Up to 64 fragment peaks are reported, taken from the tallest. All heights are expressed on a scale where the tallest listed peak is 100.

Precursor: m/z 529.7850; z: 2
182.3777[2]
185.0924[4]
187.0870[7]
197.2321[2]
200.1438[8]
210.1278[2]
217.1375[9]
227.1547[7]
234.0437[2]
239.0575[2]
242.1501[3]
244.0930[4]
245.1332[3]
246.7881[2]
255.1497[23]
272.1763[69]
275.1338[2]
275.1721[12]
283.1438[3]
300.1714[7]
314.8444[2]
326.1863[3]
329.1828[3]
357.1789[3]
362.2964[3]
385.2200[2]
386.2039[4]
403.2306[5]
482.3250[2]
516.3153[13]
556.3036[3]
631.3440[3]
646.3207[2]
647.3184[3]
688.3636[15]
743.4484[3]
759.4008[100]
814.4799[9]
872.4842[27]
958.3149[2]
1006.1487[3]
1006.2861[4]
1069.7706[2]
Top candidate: WIAGDIQGAK - confident
Modifications: none; Theoretical neutral mass: 1057.5556 Da; Matched intensity: 68%; Backbone bonds with an ion: 7 of 9; Protein: Coatomer subunit beta' (SEC27, P41811); Position in protein: 747-756; Organism: Saccharomyces cerevisiae; Neutral mass: 1057.555 Da; Peptide ends: one end was not made by the enzyme
Explained peaks: 242.1501 int. IQ, 244.0930 int. AGD, 272.1763 a2+, 275.1721 y3+, 300.1714 b2+, 357.1789 int. DIQ, 385.2200 y4-H2O+, 386.2039 y4-NH3+, 403.2306 y4+, 516.3153 y5+, 631.3440 y6+, 688.3636 y7+, 759.4008 y8+, 872.4842 y9+

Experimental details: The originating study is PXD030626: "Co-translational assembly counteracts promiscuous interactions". Source organism: Saccharomyces cerevisiae. The sample: material: affinity pull-down eluate. Peptides were produced with trypsin as the protease. Note that the instrument was Orbitrap Fusion Lumos. Note that fragments of known charge are reported as if singly charged.